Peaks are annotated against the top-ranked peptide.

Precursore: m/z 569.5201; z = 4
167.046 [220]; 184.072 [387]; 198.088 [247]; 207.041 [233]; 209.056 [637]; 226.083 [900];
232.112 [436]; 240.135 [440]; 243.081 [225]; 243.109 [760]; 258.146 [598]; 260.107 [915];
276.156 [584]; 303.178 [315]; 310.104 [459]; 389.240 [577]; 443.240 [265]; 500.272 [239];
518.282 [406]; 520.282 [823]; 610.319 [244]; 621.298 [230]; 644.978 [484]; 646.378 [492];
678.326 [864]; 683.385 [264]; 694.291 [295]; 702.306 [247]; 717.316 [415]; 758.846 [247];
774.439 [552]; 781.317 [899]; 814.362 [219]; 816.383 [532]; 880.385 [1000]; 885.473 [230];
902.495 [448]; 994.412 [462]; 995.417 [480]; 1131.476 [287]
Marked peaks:
y2 +EK	276.16
y3 +L	389.24
y4 +E	518.28
y5 +K	646.38
y6 +Q	774.44
y7 +Q	902.50
y8²⁺ +H	520.28
y16³⁺	678.33
b2 +NQ	243.11
y2-H2O	258.15
y4-H2O	500.27
y7-NH3	885.47
y7-NH3²⁺	443.24
b2-NH3	226.08
Best match: NQTAERDEYEHQQKELEK (prob. 0.90)
Modified residues: none
Precursor mass error: +0.0 ppm
Bond coverage: 8 of 17
Neutral mass: 2274.051 Da
Residues whose order the peaks leave open: N1-Q2, T3-E10, E17-K18

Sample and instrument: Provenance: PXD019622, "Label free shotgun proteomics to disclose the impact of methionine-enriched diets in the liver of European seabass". Species: Dicentrarchus labrax. Sample details: material: liver; time: 85 days of feeding. The protease here was trypsin. Note that the instrument was Q Exactive.